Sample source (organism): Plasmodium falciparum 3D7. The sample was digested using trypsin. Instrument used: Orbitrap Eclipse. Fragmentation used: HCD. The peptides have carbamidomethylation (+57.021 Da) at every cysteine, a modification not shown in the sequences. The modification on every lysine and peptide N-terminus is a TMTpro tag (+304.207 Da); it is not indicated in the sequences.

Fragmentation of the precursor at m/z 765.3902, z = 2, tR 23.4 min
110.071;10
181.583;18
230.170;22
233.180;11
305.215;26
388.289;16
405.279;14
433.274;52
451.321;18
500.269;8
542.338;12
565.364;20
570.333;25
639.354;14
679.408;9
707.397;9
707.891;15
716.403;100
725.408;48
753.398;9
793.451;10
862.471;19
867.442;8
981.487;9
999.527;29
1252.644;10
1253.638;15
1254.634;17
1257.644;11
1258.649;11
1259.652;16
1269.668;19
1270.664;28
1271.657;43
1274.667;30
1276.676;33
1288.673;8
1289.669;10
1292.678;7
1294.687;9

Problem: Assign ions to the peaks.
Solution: 451.32 [y1+ +K], 565.36 [y2+ +N], 679.41 [y3+ +N], 793.45 [y4+ +N], 433.27 [b1+ +Q], 570.33 [b2+ +H], 862.47 [y5-H3PO4+], 999.53 [y6-H3PO4+], 500.27 [y6-H3PO4++], 639.35 [b3-H3PO4+], 753.40 [b4-H3PO4+], 867.44 [b5-H3PO4+], 981.49 [b6-H3PO4+], 405.28 [a1+], 542.34 [a2+], 716.40 [precursor-H3PO4++], 110.07 [Imm-H], 305.22 [whole tag]

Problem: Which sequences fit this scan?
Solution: QHS[Phospho]NNNK
Conf.: confident, 99%

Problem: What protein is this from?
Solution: Uncharacterized protein (PF3D7_0813000, A0A5K1K7Z9), residues 90 to 96.

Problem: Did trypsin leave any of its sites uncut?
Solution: It has none.

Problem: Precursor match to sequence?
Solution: Referenced to the computed m/z of 765.3895, the error is +0.9 ppm.